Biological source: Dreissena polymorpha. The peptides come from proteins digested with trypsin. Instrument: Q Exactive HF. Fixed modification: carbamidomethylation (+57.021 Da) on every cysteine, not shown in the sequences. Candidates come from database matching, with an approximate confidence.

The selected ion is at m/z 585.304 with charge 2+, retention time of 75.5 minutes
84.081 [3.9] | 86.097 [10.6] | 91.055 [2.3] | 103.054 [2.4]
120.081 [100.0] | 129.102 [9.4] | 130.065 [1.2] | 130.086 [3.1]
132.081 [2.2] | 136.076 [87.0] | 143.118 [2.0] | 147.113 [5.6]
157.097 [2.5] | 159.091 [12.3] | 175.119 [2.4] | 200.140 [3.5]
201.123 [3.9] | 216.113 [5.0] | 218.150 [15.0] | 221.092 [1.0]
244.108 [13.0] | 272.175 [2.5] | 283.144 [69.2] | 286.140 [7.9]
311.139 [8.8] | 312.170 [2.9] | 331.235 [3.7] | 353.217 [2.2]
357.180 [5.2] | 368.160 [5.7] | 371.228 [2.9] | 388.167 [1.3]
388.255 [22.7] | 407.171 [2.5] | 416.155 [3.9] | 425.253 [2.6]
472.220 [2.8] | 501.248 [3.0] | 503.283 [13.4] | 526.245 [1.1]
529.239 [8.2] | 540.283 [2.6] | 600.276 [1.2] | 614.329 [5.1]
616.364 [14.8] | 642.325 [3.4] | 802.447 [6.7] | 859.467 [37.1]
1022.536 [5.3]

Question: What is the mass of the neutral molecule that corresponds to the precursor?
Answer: Multiplying (m/z − 1.00728) by 2 gives a neutral mass of 1168.593 Da.

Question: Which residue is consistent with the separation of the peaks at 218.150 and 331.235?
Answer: The difference is 113.085, which corresponds to leucine or isoleucine (L/I), residue mass 113.084.

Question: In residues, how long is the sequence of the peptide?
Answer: Number of residues: 10.

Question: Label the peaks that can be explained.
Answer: y1 +K at 147.11; y2 +A at 218.15; y3 +I at 331.24; y4 +G at 388.26; y5 +D at 503.28; y6 +I at 616.36; y7 +W at 802.45; y8 +G at 859.47; y9 +Y at 1022.54; b2 +FY at 311.14; b3 +G at 368.16; y1-H2O at 129.10; y1-NH3 at 130.09; y2-H2O at 200.14; y2-NH3 at 201.12; y4-NH3 at 371.23; a2 at 283.14; int(GW-CO) at 216.11; int(YG) at 221.09; int(GW) at 244.11; int(IDG) at 286.14; int(YGW) at 407.17; int(GWID) at 472.22; imm. K-NH3 at 84.08; imm. L/I at 86.10; imm. F at 120.08; imm. Y at 136.08; imm. W at 159.09

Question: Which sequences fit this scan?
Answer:
- FYGWIDGIAK, 99%

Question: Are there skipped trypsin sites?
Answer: The peptide contains none.

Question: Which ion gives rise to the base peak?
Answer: That peak, m/z 120.081, is imm. F: the immonium ion of phenylalanine.